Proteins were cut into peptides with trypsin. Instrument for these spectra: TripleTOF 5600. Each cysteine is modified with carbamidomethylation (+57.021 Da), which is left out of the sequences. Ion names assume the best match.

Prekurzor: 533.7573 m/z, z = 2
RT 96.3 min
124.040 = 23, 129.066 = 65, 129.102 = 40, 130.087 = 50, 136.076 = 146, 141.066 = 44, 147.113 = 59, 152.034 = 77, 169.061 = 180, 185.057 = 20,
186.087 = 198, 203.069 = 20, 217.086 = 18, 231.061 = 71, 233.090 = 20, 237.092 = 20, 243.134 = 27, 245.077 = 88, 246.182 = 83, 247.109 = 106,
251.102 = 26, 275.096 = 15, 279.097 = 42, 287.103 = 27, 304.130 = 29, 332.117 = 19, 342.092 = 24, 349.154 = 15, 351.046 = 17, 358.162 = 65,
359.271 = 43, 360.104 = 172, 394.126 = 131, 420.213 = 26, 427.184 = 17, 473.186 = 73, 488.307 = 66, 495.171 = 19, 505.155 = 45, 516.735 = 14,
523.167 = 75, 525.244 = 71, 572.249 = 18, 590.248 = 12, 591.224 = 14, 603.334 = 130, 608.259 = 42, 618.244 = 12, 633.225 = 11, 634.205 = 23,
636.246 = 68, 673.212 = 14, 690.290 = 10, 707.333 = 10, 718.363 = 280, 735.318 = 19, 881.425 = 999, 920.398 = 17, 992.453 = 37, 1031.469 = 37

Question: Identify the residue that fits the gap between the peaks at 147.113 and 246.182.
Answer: Here the gap is 99.069, a match for valine (V) with its residue mass of 99.068.

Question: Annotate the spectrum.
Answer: y1 +K (147.113) | y2 +V (246.182) | y3 +L (359.271) | y4 +E (488.307) | y5 +D (603.334) | y6 +D (718.363) | y7 +Y (881.425) | b2 +GQ (186.087) | b3 +Y (349.154) | b8 (920.398) | y1-H2O (129.102) | y1-NH3 (130.087) | y8-NH3 (992.453) | b2-NH3 (169.061) | precursor-NH3^2 (525.244) | internal-DD (231.061) | internal-EL (243.134) | internal-DE (245.077) | internal-YD-CO (251.102) | internal-YD (279.097) | internal-DDE-H2O (342.092) | internal-DEL (358.162) | internal-DDE (360.104) | internal-YDD (394.126) | internal-DDEL (473.186) | internal-YDDE (523.167) | imm Y (136.076)

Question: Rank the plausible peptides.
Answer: GQYDDELVK
Estimated confidence: 0.99

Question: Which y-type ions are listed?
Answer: y1, y2, y3, y4, y5, y6 and y7.

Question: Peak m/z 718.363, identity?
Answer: Assignment for m/z 718.363: y6, i.e. the last 6 residues (DDELVK), charge 1+.

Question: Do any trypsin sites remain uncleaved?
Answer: No site was missed.

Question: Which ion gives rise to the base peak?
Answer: m/z 881.425 is labelled y7, which refers to the last 7 residues (YDDELVK), charge 1+.